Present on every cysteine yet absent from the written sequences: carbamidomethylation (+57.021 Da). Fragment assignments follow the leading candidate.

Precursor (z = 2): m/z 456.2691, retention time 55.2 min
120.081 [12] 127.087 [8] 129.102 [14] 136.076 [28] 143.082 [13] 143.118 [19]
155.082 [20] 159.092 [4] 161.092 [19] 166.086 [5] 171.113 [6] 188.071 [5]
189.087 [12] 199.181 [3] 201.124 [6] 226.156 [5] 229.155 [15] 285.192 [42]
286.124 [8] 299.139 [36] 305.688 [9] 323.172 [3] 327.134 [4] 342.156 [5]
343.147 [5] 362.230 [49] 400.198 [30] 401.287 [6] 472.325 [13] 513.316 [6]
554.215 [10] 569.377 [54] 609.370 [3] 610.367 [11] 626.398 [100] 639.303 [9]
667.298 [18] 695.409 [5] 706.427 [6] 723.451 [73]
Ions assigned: 401.287 (y3), 472.325 (y4), 569.377 (y5), 285.192 (y5(2+)), 626.398 (y6), 723.451 (y7), 362.230 (y7(2+)), 189.087 (b2), 609.370 (y6-NH3), 706.427 (y7-NH3), 161.092 (a2), 127.087 (int PG-CO), 155.082 (int PG), 323.172 (int PGPA)
Proposed peptide: STPGPAIRL [firm, 99%]
Modified residues: none
Chemical formula: C40H70N12O12
Calculated monoisotopic mass: 910.5236 Da
Precursor mass error: +0.0 ppm
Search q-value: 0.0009
Precursor neutral mass: 910.524 Da

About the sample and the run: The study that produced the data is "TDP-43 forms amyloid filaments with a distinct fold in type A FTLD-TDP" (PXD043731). The sample was obtained from Homo sapiens. Digested with chymotrypsin. Instrument used: Orbitrap Eclipse. Fragmentation used: HCD.